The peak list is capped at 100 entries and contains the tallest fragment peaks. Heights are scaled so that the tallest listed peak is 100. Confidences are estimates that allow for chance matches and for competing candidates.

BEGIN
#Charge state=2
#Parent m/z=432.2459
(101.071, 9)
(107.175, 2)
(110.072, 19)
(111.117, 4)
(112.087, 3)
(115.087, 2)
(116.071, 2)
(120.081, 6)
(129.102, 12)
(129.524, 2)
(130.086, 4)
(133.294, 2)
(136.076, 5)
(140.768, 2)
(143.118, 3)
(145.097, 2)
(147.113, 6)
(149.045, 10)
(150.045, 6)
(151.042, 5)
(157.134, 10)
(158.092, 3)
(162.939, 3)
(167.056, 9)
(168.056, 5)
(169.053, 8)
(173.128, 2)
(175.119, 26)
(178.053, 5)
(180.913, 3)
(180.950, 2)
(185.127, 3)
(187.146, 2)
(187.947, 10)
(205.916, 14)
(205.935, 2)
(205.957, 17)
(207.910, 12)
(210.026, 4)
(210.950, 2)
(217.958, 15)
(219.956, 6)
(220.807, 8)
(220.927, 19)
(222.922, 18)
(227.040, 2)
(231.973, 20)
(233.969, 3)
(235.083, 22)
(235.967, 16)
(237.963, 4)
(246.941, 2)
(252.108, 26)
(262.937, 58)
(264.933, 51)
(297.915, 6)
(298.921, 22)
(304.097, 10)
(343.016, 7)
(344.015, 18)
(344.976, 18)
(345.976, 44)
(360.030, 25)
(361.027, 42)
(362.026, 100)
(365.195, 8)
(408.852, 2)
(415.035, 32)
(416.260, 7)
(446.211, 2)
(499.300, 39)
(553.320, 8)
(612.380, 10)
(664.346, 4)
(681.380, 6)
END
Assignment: NHLPVQR, probability 0.55
Measured neutral mass: 862.477 Da
Fragment ions: Q immonium = 101.071, H immonium = 110.072, R-NH3 immonium = 112.087, y1-NH3 = 158.092, y1 = 175.119, b2-NH3 = 235.083, b2 = 252.108, b3 = 365.195, y4 = 499.300, y5 = 612.380

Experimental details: The peptides come from proteins digested with trypsin. The experiment used Orbitrap Fusion as its mass spectrometer. Charge deconvolution was applied to those fragments whose charge was readable.